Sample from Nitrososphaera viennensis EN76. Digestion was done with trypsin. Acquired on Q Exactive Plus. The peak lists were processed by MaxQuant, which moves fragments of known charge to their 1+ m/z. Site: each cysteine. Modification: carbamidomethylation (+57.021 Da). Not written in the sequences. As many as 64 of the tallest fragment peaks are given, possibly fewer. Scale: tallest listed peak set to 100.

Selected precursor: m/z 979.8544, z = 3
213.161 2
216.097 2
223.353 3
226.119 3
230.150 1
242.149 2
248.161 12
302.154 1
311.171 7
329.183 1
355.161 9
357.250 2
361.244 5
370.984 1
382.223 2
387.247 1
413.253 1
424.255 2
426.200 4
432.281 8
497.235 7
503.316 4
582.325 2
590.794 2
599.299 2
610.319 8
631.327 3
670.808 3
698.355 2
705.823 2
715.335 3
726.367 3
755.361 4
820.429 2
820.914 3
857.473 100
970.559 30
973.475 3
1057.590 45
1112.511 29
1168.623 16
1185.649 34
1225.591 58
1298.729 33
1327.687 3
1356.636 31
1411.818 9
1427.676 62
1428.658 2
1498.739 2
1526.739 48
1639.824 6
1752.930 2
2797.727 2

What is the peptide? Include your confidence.
1) RPQSEQGSQNIMAVILQSLPQEAALTK, very high

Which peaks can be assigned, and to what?
213.16 = internal VI; 216.10 = internal QS; 226.12 = internal PQ; 230.15 = y2-H2O; 242.15 = internal LQ; 248.16 = y2; 302.15 = internal MAV; 311.17 = internal LQS-H2O; 329.18 = internal LQS; 355.16 = internal PQE; 361.24 = y3; 382.22 = b3; 426.20 = internal PQEA; 432.28 = y4; 497.24 = internal PQEAA; 503.32 = y5; 610.32 = internal PQEAAL; 705.82 = b13-NH3(2+); 755.36 = b14-NH3(2+); 857.47 = y8; 970.56 = y9; 1057.59 = y10; 1112.51 = b10; 1168.62 = y11-NH3; 1185.65 = y11; 1225.59 = b11; 1298.73 = y12; 1356.64 = b12; 1411.82 = y13; 1427.68 = b13; 1498.74 = a14; 1526.74 = b14; 1639.82 = b15; 1752.93 = b16

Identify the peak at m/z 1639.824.
What appears at m/z 1639.824 is b15, namely the first 15 residues (RPQSEQGSQNIMAVI), charge 1+.

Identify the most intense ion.
m/z 857.473 corresponds to y8, i.e. the last 8 residues (PQEAALTK), charge 1+.

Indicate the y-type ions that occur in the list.
y2, y3, y4, y5, y8, y9, y10, y11, y12 and y13.

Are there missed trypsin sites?
Count: 0.